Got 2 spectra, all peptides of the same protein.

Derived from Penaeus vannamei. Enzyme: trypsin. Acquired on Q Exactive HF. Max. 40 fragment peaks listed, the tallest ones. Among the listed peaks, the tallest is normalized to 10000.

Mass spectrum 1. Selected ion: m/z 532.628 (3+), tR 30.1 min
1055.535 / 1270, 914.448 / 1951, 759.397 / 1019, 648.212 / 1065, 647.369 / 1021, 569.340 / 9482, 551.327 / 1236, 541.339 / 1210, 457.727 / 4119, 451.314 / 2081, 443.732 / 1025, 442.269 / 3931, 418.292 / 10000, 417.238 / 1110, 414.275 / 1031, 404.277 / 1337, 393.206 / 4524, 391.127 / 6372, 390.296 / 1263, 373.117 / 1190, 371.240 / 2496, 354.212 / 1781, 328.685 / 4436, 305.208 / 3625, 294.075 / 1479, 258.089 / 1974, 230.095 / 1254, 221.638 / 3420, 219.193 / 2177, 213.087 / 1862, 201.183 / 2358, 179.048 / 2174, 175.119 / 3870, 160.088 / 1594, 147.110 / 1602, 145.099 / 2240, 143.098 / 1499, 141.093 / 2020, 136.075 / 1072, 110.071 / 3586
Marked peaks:
y1 +R 175.119
y3 +PV 371.240
y5 +PT 569.340
y9 1055.535
b1 +(itraq8)-H 442.269
b1++ 221.638
b2 +V 541.339
b3++ +D 328.685
b4++ +E 393.206
b5 +E 914.448
b5++ 457.727
y3-NH3 354.212
y5-H2O 551.327
a1 414.275
immonium H 110.071
First choice: (itraq8)-HVDEEIPTPVR [0.99]

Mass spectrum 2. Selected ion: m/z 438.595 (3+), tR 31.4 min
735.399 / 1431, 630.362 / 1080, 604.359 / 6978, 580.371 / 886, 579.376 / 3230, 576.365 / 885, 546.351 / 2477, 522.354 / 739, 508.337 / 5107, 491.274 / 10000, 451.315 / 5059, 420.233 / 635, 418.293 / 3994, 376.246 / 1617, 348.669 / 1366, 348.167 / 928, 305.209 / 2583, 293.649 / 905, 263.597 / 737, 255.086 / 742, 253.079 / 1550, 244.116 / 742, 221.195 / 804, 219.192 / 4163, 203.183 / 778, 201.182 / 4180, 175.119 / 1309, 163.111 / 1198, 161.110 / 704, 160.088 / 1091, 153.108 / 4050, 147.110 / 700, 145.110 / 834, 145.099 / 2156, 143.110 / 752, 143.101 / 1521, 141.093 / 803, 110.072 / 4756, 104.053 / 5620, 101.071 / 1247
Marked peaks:
y1 +K(itraq8) 451.315
y2 +G 508.337
y3 +A 579.376
b1 +(itraq8)-A 376.246
b2 +D 491.274
b3 +L 604.359
b4 +M 735.399
a3 576.365
immonium M 104.053
tag ion 305.209
First choice: (itraq8)-ADLMAGK(itraq8) [0.99]

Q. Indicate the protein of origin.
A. Elongation factor Tu (C7M84_023238, A0A3R7QM95).

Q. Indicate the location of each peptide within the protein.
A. HVDEEIPTPVR (243-253), ADLMAGK (449-455).

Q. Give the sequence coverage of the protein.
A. Together they cover 18 out of 466 residues (4%).